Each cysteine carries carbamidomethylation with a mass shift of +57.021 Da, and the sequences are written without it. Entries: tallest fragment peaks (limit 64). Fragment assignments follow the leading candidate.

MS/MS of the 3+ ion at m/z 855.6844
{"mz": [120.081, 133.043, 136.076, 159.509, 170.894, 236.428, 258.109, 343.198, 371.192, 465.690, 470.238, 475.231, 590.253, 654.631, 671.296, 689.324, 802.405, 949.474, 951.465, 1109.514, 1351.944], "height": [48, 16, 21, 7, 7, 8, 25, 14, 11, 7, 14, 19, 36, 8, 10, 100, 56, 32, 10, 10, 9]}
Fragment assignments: y6 = 689.324, y7 = 802.405, imm. F = 120.081, y5 = 590.253, y8 = 949.474, b3 = 258.109, imm. Y = 136.076, y4 = 475.231, imm. C(cam) = 133.043, a4 = 343.198, b4 = 371.192, y9 = 1109.514
Candidate sequences: {"AEGLCGTGCTGYDNCFIVDRDNA": 0.90}
Modified residues: only the fixed ones | Chemical formula: C103H157N31O40S3 | Explained intensity: 83% | Cleavages seen: 8 of 22 | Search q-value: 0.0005 | Taxon: Aspergillus oryzae | Observed mass: 2564.031 Da | Termini: one end was not made by the enzyme

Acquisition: The study's record names Lathyrus oleraceus and Aspergillus oryzae RIB40. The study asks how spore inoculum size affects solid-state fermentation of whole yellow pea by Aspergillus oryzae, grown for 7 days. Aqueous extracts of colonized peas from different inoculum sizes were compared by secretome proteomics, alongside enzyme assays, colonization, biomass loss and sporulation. Sample conditions: material: aqueous extract of colonized pea; time: 7 days; medium: whole yellow pea (solid-state fermentation). Proteins were cut into peptides with trypsin. Instrument of acquisition: Orbitrap Exploris 480.